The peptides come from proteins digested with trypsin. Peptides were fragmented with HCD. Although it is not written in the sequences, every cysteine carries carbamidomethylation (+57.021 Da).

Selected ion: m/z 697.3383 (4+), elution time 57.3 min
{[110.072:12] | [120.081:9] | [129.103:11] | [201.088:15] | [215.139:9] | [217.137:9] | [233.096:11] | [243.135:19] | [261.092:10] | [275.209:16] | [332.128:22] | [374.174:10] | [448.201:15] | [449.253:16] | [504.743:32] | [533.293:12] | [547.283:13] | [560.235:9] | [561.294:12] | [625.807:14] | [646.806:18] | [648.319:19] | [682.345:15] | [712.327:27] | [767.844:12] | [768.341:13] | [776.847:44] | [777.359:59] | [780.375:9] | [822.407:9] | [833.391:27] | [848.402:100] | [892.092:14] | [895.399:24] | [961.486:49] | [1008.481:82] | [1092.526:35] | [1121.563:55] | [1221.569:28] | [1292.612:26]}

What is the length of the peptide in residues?
Its length is 24 residues.

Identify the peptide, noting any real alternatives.
LPTHPFEADLLEMAEMIAEDEEKK
P(correct): 0.99

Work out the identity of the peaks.
ion	m/z
y7	848.402
b9	1008.481
y6	777.359
b10	1121.563
y8	961.486
y13^2+	776.847
y9	1092.526
b9^2+	504.743
y10	1221.569
y14^2+	833.391
y12^2+	712.327
y11	1292.612
internal-EMA	332.128
internal-LE	243.135
y5	648.319
y11^2+	646.806
b4	449.253
y2	275.209
internal-EA	201.088
b12^2+	682.345
y13-NH3^2+	768.341
y13-H2O^2+	767.844
H immonium	110.072
y4	533.293
y1-H2O	129.103
internal-EM-CO	233.096
internal-EM	261.092
internal-PFE	374.174
internal-PFEAD	560.235
internal-LE-CO	215.139
F immonium	120.081

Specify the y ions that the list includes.
y2, y4, y5, y6, y7, y8, y9, y10, y11, y12, y13 and y14.

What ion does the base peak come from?
m/z 848.402 represents y7, namely the last 7 residues (AEDEEKK), charge 1+.

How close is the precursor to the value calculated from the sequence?
The m/z calculates to 697.3370, so the error is +1.8 ppm.